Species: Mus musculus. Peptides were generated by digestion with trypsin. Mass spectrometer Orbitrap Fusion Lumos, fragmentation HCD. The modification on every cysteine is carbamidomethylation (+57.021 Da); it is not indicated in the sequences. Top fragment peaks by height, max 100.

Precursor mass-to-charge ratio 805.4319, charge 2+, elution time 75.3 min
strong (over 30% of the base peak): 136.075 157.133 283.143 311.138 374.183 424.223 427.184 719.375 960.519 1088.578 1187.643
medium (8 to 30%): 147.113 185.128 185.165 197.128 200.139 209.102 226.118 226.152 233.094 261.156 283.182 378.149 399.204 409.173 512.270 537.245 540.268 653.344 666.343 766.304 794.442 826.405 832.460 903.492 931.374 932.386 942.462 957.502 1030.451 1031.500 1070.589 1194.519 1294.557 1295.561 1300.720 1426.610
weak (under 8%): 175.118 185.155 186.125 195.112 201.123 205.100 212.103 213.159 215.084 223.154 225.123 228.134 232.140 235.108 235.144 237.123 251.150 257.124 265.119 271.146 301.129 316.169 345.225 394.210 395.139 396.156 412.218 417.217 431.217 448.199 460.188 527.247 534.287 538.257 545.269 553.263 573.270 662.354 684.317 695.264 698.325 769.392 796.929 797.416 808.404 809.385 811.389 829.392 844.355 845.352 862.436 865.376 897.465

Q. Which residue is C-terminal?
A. Lysine, written K.

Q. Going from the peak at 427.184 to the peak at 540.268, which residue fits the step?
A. The gap is 113.084, which matches leucine or isoleucine (L/I), residue mass 113.084.

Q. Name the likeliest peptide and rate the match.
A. [-17.0265]-QISDILYKLEYNK [probable, 90%]

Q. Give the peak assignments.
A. 147.113 [y1]; 261.156 [y2]; 424.223 [y3]; 553.263 [y4]; 666.343 [y5]; 794.442 [y6]; 957.502 [y7]; 1070.589 [y8]; 225.123 [b2]; 427.184 [b4]; 540.268 [b5]; 653.344 [b6]; 409.173 [b4-H2O]; 197.128 [a2]; 512.270 [a5]; 136.075 [imm. Y]
Further peaks fit a co-eluting peptide: YFLVGAGAIGCELLK, charge 2, m/z 805.93; its peaks: 311.138 [b2]; 662.354 [y5]; 719.375 [y6]; 832.460 [y7]; 903.492 [y8]; 960.519 [y9]; 1088.578 [y11]; 1187.643 [y12]